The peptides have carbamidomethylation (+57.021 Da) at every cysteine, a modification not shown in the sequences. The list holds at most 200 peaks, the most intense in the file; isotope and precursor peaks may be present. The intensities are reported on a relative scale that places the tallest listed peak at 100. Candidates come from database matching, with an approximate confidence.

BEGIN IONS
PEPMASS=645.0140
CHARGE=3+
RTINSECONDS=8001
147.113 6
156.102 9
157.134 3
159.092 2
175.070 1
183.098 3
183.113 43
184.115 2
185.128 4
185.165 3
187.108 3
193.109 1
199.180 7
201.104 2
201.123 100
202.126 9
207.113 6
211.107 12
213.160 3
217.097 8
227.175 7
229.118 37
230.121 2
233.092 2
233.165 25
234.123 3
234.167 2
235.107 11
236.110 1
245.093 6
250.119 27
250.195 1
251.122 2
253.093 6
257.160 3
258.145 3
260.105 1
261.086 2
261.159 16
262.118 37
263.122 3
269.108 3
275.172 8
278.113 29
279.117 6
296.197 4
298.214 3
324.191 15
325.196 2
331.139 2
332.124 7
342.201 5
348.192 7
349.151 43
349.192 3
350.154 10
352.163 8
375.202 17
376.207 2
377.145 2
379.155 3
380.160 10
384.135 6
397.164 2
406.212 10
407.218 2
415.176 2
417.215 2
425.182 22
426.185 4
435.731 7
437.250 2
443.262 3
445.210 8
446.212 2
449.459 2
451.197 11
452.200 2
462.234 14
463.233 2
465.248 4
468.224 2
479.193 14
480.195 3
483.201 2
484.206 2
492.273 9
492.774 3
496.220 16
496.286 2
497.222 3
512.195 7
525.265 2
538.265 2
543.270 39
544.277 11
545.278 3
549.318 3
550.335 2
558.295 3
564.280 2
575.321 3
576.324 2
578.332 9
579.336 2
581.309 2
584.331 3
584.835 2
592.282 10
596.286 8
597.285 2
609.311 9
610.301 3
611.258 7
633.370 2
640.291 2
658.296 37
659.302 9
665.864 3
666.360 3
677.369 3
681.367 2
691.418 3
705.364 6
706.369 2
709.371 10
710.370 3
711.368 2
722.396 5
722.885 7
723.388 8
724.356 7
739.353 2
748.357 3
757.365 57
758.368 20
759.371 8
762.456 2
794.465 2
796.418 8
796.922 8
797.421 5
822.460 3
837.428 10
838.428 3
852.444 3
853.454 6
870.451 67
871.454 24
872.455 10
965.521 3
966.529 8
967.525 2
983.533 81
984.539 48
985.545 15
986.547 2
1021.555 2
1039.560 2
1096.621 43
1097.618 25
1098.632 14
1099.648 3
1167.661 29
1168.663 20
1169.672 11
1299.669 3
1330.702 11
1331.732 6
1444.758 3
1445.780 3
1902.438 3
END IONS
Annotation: y1+ (147.113); y2+ (275.172); y3+ (406.212); y4+ (543.270); y5+ (658.296); y6+ (757.365); y7+ (870.451); y7++ (435.731); y8+ (983.533); y8++ (492.273); y9+ (1096.621); y10+ (1167.661); y10++ (584.331); y11+ (1330.702); y11++ (665.864); y12+ (1444.758); y12++ (722.885); y13++ (796.418); b2+ (229.118); b3+ (342.201); y2-H2O+ (257.160); y2-NH3+ (258.145); y5-H2O+ (640.291); y6-H2O+ (739.353); y7-H2O+ (852.444); y8-H2O+ (965.521); y10-H2O++ (575.321); b2-H2O+ (211.107); b3-H2O+ (324.191); b6-H2O+ (748.357); a2+ (201.123); internal AI-CO (157.134); internal AI (185.128); internal VL-CO (185.165); internal IL-CO (199.180); internal YA-CO (207.113); internal VL (213.160); internal IL (227.175); internal LF-CO (233.165); internal FN-CO (234.123); internal YA (235.107); internal NY-CO (250.119); internal DH (253.093); internal MQ (260.105); internal LF (261.159); internal FN (262.118); internal HM (269.108); internal NY (278.113); internal AIL (298.214); internal YAI (348.192); internal NYA (349.151); internal VDH (352.163); internal LFN (375.202); internal DHM (384.135); internal HMQ (397.164); internal FNY (425.182); internal NYAI (462.234); internal LVDH (465.248); internal VDHM (483.201); internal FNYA (496.220); internal DHMQ (512.195); internal LFNY (538.265); a2+ M+1 (202.126); b2+ M+1 (230.121); internal LF-CO M+1 (234.167); internal YA M+1 (236.110); internal NY-CO M+1 (251.122); internal FN M+1 (263.122); internal NY M+1 (279.117); b3-H2O+ M+1 (325.196); internal YAI M+1 (349.192); internal NYA M+1 (350.154); internal LFN M+1 (376.207); y3+ M+1 (407.218); internal FNY M+1 (426.185); internal NYAI M+1 (463.233); y8++ M+1 (492.774); internal FNYA M+1 (497.222); y4+ M+1 (544.277); y4+ M+2 (545.278); y10++ M+1 (584.835); y5+ M+1 (659.302); y11++ M+1 (666.360); y12++ M+1 (723.388); y6+ M+1 (758.368); y6+ M+2 (759.371); y13++ M+1 (796.922); y13++ M+2 (797.421); y7+ M+1 (871.454); y7+ M+2 (872.455); y8+ M+1 (984.539); y8+ M+2 (985.545); y8+ M+3 (986.547); y9+ M+1 (1097.618); y10+ M+1 (1168.663); y10+ M+2 (1169.672)
First choice: EVLFNYAILLVDHMQK (99%)
PTMs: none
Chemical formula: C90H141N21O24S
Intensity explained: 78%
From protein: Adventurous gliding motility protein T (B9G79_14340, A0A1Z3NB13)
Stretches of unproven order: E1-V2

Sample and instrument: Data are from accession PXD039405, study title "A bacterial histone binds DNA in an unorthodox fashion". The sample: organism: Bdellovibrio bacteriovorus; material: cells; extract: whole cell extract; method: Q Exactive, HCD, 120 min gradient. The digesting enzyme was trypsin. Dissociation method: HCD.